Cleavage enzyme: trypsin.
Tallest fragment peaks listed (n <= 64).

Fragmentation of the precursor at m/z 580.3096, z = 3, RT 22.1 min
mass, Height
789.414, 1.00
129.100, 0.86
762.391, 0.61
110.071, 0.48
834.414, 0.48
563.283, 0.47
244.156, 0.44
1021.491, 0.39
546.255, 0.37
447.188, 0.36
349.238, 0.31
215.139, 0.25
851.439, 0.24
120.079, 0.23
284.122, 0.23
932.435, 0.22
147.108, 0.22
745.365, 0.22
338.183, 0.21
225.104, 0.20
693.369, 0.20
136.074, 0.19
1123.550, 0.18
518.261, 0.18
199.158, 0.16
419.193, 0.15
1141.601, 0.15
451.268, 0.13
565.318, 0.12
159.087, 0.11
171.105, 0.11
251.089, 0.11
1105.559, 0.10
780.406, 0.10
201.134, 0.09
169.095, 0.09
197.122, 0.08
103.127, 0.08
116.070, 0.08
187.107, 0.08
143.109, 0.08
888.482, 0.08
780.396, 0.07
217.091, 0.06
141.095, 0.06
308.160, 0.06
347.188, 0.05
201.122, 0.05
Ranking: {"SHIINQSAVPADYVPK": "fairly confident, 90%"}
Mods: none
Formula: C78H123N21O24
Intensity explained: 44%
Cleavages seen: 6 of 15
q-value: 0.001
Stretches of unproven order: S1-I3, N5-Q6, P10-K16
Annotated peaks: 789.41 [y7], 888.48 [y8], 338.18 [b3], 451.27 [b4], 693.37 [b6], 347.19 [b6^2+], 780.40 [b7], 851.44 [b8], 762.39 [b7-H2O], 834.41 [b8-NH3], 284.12 [internal PAD], 447.19 [internal PADY], 546.26 [internal PADYV], 110.07 [imm(H)], 136.07 [imm(Y)]